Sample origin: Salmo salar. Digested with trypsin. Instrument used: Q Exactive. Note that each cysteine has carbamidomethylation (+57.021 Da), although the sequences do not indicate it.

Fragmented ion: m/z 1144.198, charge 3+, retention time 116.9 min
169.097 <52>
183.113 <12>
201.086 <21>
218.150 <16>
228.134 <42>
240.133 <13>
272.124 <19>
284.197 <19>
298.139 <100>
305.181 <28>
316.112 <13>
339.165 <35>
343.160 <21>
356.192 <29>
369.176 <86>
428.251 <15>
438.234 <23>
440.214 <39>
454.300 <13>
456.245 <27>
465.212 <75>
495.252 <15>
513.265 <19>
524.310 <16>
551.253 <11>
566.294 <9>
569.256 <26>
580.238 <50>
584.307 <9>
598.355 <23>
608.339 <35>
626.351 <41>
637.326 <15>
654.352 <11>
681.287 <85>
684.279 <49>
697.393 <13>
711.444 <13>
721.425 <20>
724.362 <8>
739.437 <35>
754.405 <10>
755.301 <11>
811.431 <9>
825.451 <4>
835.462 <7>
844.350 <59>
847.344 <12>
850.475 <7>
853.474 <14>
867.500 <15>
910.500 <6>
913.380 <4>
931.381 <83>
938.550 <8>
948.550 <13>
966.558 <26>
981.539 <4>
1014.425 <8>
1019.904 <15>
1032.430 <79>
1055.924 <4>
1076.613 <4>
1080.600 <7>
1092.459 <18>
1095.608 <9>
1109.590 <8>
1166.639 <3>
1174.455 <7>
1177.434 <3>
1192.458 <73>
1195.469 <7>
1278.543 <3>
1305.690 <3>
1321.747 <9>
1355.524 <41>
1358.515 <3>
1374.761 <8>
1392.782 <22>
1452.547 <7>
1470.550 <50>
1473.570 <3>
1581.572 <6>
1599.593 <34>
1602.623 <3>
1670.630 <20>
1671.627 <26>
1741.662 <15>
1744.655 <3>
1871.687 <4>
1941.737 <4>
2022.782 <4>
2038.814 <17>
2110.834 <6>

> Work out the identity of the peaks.
y2 +AK at 218.150 | y3 +S at 305.181 | y4 +C at 465.212 | y5 +D at 580.238 | y6 +T at 681.287 | y7 +Y at 844.350 | y8 +S at 931.381 | y9 +T at 1032.430 | y10 +C at 1192.458 | y11 +Y at 1355.524 | y12 +D at 1470.550 | y13 +E at 1599.593 | y14 +A at 1670.630 | y15 +A at 1741.662 | y17 +AE at 1941.737 | y18 +P at 2038.814 | y18++ at 1019.904 | b3 +GLI at 284.197 | b5 +GD at 456.245 | b6 +G at 513.265 | b7 +L at 626.351 | b8 +I at 739.437 | b9 +Q at 867.500 | b10 +V at 966.558 | b13 +QVQ at 1321.747 | b14 +A at 1392.782 | y9-H2O at 1014.425 | y10-H2O at 1174.455 | y12-H2O at 1452.547 | y13-H2O at 1581.572 | b5-H2O at 438.234 | b6-H2O at 495.252 | b7-H2O at 608.339 | b8-H2O at 721.425 | b10-H2O at 948.550 | b11-H2O at 1076.613 | b14-H2O at 1374.761 | a5 at 428.251 | a7 at 598.355 | a8 at 711.444 | int(AP) at 169.097 | int(AE) at 201.086 | int(QV) at 228.134 | int(APA) at 240.133 | int(AEA) at 272.124 | int(PAE) at 298.139 | int(AED) at 316.112 | int(IGDG) at 343.160 | int(QVQ) at 356.192 | int(APAE) at 369.176 | int(PAEAA) at 440.214 | int(LIQV) at 454.300 | int(PAEAAE) at 569.256 | y14 iso1 at 1671.627

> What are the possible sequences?
GLIGDGLIQVQVQAPAEAAEDYCTSYTDCSAK
Confidence: confident

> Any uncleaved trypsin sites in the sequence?
No missed cleavages.